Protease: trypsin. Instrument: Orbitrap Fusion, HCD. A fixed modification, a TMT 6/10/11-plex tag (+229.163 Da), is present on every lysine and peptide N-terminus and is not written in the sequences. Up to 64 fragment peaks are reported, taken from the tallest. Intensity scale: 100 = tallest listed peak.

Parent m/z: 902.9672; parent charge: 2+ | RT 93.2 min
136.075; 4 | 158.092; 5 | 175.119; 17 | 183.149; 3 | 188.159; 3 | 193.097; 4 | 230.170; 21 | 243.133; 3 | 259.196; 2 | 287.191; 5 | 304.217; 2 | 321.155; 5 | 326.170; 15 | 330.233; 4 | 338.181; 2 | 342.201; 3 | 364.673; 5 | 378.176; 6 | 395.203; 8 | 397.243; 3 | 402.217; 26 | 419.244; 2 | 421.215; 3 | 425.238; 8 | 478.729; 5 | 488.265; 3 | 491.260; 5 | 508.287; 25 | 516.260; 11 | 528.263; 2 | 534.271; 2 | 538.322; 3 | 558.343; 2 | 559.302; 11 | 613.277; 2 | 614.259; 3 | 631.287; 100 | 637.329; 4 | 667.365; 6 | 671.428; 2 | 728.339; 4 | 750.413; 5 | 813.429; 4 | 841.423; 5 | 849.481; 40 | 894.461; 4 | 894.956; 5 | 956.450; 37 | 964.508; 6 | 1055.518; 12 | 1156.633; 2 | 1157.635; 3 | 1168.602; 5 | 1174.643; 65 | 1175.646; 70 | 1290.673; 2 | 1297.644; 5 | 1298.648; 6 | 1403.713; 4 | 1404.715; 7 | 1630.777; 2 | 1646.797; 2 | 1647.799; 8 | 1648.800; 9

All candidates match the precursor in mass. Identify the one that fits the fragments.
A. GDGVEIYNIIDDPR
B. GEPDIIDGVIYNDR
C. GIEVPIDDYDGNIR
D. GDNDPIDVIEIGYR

Candidate D: GDNDPIDVIEIGYR.

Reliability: high
Annotation: {"b4": 631.287, "y10 13C": 1175.646, "y10": 1174.643, "y7": 849.481, "b7": 956.450, "b2": 402.217, "y4": 508.287, "cleaved tag": 230.170, "y1": 175.119, "int(DPI)": 326.170, "b8": 1055.518, "b3": 516.260, "y3": 395.203, "int(PIDV)": 425.238, "y12 13C": 1404.715, "y3-17": 378.176, "b10 13C": 1298.648, "int(PIDVIE)": 667.365, "y8": 964.508, "b10": 1297.644, "y1-17": 158.092, "y6": 750.413, "y4-17": 491.260, "b9": 1168.602, "b6": 841.423, "b1": 287.191, "p-17^2 13C": 894.956, "y2-17": 321.155, "imm(Y)": 136.075, "y5": 637.329, "y12": 1403.713, "b5": 728.339, "p-17^2": 894.461, "a6": 813.429, "int(IE)": 243.133, "a3": 488.265, "int(VIE)": 342.201, "int(PIDVI)": 538.322, "b4-17": 614.259, "y10-18 13C": 1157.635, "b4-18": 613.277, "a1": 259.196, "y10-18": 1156.633, "y2": 338.181}